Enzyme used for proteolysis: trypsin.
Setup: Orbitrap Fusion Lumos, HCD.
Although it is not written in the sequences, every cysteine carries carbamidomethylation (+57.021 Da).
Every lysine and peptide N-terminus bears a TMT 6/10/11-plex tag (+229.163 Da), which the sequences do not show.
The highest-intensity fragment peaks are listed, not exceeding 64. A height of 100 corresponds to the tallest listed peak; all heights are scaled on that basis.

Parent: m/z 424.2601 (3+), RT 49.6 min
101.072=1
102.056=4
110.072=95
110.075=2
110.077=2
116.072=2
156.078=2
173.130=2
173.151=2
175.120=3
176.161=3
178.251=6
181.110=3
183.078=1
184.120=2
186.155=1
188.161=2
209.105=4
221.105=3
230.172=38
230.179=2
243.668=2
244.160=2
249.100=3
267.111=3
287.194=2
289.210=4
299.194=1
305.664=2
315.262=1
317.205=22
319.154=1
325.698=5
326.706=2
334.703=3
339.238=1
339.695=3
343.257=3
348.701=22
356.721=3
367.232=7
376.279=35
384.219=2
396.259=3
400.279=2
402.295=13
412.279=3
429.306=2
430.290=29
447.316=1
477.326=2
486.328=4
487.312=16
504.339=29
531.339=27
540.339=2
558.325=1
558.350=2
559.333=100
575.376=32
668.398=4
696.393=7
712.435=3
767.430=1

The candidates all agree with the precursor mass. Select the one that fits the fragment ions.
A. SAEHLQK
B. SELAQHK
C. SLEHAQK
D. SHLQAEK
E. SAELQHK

Option C, SLEHAQK. In terms of matched b and y ions, the counts are 5 for A, 5 for B, 12 for C, 2 for D and 2 for E.

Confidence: 99%
Fragment ions: 559.333 [b3] | 110.072 [imm H] | 230.172 [tag ion] | 376.279 [y1] | 575.376 [y3] | 430.290 [b2] | 504.339 [y2] | 531.339 [a3] | 348.701 [b4++] | 317.205 [b1] | 487.312 [y2-NH3] | 402.295 [a2] | 696.393 [b4] | 209.105 [int HA] | 668.398 [a4] | 289.210 [a1] | 486.328 [y2-H2O] | 102.056 [imm E] | 412.279 [b2-H2O] | 181.110 [int HA-CO] | 712.435 [y4] | 249.100 [int EH-H2O] | 267.111 [int EH] | 356.721 [y4++] | 339.695 [b4-H2O++] | 384.219 [b5++] | 244.160 [y2-NH3++] | 558.350 [y3-NH3] | 101.072 [imm Q] | 767.430 [b5]